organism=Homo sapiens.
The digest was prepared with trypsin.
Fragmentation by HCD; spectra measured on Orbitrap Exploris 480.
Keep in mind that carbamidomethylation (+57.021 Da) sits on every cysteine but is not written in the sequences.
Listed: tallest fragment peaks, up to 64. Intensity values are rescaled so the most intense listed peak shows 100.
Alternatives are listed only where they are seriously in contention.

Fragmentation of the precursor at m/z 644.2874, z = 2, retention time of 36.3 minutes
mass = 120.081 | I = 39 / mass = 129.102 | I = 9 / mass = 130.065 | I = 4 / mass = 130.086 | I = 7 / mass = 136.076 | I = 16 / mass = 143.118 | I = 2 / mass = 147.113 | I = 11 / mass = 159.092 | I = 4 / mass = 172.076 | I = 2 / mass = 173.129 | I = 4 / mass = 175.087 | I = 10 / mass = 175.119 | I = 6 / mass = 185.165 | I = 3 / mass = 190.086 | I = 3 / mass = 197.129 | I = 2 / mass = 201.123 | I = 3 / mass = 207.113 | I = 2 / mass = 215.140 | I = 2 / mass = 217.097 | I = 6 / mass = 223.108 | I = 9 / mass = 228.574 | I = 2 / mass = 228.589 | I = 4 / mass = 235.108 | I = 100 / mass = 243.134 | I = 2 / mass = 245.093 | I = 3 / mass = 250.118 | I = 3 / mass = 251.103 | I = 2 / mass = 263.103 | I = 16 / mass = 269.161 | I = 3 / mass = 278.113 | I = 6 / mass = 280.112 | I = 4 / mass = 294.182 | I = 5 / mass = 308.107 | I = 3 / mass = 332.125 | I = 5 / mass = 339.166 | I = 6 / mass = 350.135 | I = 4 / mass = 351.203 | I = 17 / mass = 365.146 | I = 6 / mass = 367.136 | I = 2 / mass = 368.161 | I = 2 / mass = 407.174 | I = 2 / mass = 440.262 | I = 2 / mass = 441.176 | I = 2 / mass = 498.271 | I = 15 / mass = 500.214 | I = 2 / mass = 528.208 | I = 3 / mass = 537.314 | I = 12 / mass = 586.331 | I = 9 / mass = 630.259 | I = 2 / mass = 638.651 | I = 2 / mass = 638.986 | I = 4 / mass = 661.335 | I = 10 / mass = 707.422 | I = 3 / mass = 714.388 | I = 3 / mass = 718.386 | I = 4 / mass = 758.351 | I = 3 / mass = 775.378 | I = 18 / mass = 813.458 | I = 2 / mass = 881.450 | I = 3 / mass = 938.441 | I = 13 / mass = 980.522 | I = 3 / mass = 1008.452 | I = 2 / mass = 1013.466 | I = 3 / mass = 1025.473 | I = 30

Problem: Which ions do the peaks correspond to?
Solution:
* 120.081 = imm(F)
* 129.102 = y1-H2O
* 130.086 = y1-NH3
* 136.076 = imm(Y)
* 147.113 = y1
* 223.108 = internal-SY-CO
* 235.108 = a2
* 245.093 = b2-H2O
* 250.118 = internal-YN-CO
* 251.103 = internal-SY
* 263.103 = b2
* 278.113 = internal-YN
* 294.182 = y2
* 332.125 = b3-H2O
* 350.135 = b3
* 351.203 = y3
* 365.146 = internal-SYN
* 368.161 = internal-YFG
* 441.176 = internal-YNY
* 498.271 = y4
* 528.208 = internal-SYNY
* 661.335 = y5
* 758.351 = y6-NH3
* 775.378 = y6
* 938.441 = y7
* 1008.452 = y8-NH3
* 1025.473 = y8

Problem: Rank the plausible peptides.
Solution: DFSYNYFGFK - 99%

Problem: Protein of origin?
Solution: Ribonucleoside-diphosphate reductase large subunit (RRM1, P23921), residues 140 to 149.